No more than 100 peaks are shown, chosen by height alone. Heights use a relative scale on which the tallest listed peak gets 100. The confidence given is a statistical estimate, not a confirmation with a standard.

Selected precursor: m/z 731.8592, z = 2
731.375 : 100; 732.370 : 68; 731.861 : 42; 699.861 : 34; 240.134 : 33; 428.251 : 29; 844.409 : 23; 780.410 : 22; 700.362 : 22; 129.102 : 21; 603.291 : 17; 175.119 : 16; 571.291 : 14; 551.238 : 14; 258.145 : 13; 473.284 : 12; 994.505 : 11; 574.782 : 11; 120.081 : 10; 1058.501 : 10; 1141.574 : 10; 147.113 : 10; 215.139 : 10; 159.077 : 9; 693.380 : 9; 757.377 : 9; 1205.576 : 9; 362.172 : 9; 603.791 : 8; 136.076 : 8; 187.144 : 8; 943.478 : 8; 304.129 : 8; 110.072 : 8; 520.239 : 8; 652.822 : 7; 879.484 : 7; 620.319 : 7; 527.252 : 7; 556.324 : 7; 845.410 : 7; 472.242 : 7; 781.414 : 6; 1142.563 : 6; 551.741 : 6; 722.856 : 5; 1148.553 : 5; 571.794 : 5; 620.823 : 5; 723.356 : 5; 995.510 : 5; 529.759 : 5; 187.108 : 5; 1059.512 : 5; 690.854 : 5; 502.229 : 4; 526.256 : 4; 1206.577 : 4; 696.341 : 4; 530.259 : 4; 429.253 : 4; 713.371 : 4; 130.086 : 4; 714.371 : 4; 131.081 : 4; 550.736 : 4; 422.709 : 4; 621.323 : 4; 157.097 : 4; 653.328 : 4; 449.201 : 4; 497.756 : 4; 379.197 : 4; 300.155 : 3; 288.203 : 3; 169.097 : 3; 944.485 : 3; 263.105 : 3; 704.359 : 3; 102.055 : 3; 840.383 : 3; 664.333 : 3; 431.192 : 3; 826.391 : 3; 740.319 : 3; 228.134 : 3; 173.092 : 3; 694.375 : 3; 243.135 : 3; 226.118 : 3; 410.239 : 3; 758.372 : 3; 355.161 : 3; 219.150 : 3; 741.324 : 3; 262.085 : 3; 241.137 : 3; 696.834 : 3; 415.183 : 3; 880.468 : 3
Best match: ASVFDVSHM[Oxidation]GQIR
Confidence: 99%
Modified residues: oxidation on M9 | Molecular formula: C62H99N19O20S | Matched intensity: 54% | Bonds covered: 11 of 12 | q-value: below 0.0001 | Order not shown by the fragments: G10-Q11
Peak labels: 110.072 Imm-H, 120.081 Imm-F, 131.081 a2, 159.077 b2, 175.119 y1, 240.134 b3-H2O, 241.137 b3-H2O 13C, 258.145 b3, 288.203 y2, 362.172 int VFD, 422.709 y7(2+), 449.201 int SVFD, 472.242 y8(2+), 473.284 y4, 497.756 y9-CH4SO(2+), 502.229 b5-H2O, 520.239 b5, 529.759 y9(2+), 530.259 y9(2+) 13C, 556.324 y5-CH4SO, 571.291 y10-CH4SO(2+), 571.794 y10-CH4SO(2+) 13C, 603.291 y10(2+), 603.791 y10(2+) 13C, 620.319 y5, 620.823 y11-CH4SO(2+), 621.323 y11-CH4SO(2+) 13C, 652.822 y11(2+), 653.328 y11(2+) 13C, 693.380 y6-CH4SO, 696.341 y12(2+), 699.861 prec-CH4SO(2+), 700.362 prec-CH4SO(2+) 13C, 722.856 prec-H2O(2+), 723.356 prec-H2O(2+) 13C, 731.861 prec(2+), 757.377 y6, 780.410 y7-CH4SO, 781.414 y7-CH4SO 13C, 844.409 y7, 845.410 y7 13C, 879.484 y8-CH4SO, 943.478 y8, 944.485 y8 13C, 994.505 y9-CH4SO, 995.510 y9-CH4SO 13C, 1058.501 y9, 1059.512 y9 13C, 1141.574 y10-CH4SO, 1205.576 y10, 1206.577 y10 13C

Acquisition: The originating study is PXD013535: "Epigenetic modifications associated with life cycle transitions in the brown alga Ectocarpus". The analysed material came from Ectocarpus siliculosus. The study surveys histone post-translational modifications in the brown alga Ectocarpus by mass spectrometry of gel-purified histones. It combines this census with ChIP-seq and RNA-seq of sporophyte and gametophyte generations to relate histone marks to generation-biased gene expression. The deposited runs are identification runs. Experimental condition: strain: Ec32; material: histones from isolated nuclei; extract: acid-extracted histones, SDS-PAGE gel band, protease digest. Digestion enzyme: trypsin. Fragmentation was carried out by HCD, with Q Exactive HF-X as the instrument.